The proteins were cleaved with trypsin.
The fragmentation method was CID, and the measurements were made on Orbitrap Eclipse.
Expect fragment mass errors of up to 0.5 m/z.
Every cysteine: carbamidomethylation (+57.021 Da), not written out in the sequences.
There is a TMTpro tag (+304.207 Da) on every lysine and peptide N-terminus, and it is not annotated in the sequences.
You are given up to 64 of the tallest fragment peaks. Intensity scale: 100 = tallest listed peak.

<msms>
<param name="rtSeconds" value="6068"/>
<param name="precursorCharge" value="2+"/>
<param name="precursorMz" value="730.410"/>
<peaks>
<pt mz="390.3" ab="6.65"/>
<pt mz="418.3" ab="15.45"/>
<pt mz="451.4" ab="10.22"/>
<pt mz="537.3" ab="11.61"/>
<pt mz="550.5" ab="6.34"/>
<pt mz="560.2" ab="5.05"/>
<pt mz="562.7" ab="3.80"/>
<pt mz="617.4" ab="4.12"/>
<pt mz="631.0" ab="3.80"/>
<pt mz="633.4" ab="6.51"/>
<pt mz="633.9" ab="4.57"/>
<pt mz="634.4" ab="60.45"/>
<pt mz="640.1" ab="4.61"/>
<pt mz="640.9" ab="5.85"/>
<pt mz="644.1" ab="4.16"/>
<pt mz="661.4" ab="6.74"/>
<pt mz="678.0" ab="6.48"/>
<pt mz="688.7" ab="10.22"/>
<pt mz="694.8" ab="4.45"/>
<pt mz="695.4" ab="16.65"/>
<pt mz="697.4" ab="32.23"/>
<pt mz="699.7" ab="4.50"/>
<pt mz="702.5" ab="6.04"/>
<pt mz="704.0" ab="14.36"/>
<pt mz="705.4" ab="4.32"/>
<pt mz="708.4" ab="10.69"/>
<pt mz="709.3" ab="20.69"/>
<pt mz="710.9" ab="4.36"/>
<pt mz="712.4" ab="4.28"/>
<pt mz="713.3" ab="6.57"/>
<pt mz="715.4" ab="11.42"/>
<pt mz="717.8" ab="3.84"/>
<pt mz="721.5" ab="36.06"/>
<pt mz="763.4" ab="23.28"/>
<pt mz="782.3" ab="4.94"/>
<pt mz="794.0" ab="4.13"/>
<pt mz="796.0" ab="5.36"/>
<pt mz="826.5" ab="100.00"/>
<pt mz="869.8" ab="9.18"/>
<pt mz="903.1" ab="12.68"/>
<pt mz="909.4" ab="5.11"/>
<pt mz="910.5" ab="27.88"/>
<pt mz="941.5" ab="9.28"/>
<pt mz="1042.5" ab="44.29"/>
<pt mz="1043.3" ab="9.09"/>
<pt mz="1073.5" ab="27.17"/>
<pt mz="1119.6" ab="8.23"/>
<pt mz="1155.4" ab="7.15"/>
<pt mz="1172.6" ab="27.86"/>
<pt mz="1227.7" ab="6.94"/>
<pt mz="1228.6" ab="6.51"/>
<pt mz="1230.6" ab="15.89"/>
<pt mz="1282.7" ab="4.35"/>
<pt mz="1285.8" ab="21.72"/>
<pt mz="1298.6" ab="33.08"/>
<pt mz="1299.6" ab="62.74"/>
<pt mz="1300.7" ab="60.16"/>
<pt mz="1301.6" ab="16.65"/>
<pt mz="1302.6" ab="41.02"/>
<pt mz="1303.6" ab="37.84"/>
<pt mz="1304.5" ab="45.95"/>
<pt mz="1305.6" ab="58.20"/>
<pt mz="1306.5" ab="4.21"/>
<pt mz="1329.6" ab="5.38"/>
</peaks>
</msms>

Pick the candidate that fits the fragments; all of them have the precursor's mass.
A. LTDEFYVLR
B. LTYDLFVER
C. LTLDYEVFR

A = LTDEFYVLR.

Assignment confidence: 99%
Peak annotations:
ion	m/z
y4	550.5
y5	697.4
y6	826.5
y7	941.5
y8	1042.5
b1	418.3
b3	634.4
b4	763.4
b5	910.5
b6	1073.5
b7	1172.6
b8	1285.8
a1	390.3
precursor-H2O++	721.5
y8 isotope	1043.3